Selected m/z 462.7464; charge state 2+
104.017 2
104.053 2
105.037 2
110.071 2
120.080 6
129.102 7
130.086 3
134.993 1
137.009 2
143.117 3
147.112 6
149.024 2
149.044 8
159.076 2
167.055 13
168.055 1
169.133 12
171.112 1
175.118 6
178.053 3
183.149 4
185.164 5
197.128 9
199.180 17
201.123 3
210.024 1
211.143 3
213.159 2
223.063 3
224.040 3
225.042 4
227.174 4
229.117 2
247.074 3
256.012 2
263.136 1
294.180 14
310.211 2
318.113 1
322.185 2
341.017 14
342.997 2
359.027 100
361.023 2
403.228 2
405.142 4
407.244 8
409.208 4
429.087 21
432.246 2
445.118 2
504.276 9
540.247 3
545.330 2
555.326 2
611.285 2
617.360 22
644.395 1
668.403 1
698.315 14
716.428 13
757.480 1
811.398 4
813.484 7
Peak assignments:
| m/z | ion |
|---|---|
| 147.112 | y1 +K |
| 294.180 | y2 +F |
| 409.208 | y3 +D |
| 540.247 | y4 +M |
| 611.285 | y5 +A |
| 698.315 | y6 +S |
| 811.398 | y7 +L |
| 227.174 | b2 +IL |
| 129.102 | y1-H2O |
| 130.086 | y1-NH3 |
| 199.180 | a2 |
| 104.053 | imm(M) |
| 120.080 | imm(F) |
First choice: ILSAMDFK
Match confidence: 99%
Chemical formula: C42H69N9O12S | Error: -0.4 ppm | Intensity explained: 21% | Bond coverage: 7 of 7

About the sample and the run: Protease: trypsin. Recorded on Q Exactive HF.